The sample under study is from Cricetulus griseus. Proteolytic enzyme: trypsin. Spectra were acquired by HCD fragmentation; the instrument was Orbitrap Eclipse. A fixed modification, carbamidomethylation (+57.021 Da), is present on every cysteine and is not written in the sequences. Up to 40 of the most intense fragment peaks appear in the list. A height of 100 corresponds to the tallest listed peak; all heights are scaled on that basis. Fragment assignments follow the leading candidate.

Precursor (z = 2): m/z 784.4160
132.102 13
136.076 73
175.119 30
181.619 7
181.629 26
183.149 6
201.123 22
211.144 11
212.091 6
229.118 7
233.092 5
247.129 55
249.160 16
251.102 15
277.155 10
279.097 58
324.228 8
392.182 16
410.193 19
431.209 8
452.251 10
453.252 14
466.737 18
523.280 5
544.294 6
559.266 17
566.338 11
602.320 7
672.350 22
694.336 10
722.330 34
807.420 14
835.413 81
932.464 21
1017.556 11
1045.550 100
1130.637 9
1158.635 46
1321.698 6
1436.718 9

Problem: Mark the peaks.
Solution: y_1 = 132.10 | immonium Y = 136.08 | a_2 = 183.15 | b_2 = 211.14 | y_2-H2O = 229.12 | y_2 = 247.13 | IY-CO internal = 249.16 | YD-CO internal = 251.10 | IY internal = 277.16 | YD internal = 279.10 | PII internal = 324.23 | y_3-H2O = 392.18 | y_3 = 410.19 | PWF internal = 431.21 | y_4 = 523.28 | b_4 = 544.29 | PWFQ internal = 559.27 | PIIYD internal = 602.32 | b_5 = 672.35 | PWFQY internal = 722.33 | a_6 = 807.42 | b_6 = 835.41 | b_7 = 932.46 | a_8 = 1017.56 | b_8 = 1045.55 | a_9 = 1130.64 | b_9 = 1158.64 | b_10 = 1321.70 | b_11 = 1436.72

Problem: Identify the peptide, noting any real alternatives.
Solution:
* IPWFQYPIIYDI (prob. 99%)

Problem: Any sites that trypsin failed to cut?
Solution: No site was missed.

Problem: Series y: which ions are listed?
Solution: y1, y2, y3 and y4.

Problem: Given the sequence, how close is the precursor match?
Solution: Error +3.3 ppm vs. calculated m/z 784.4134.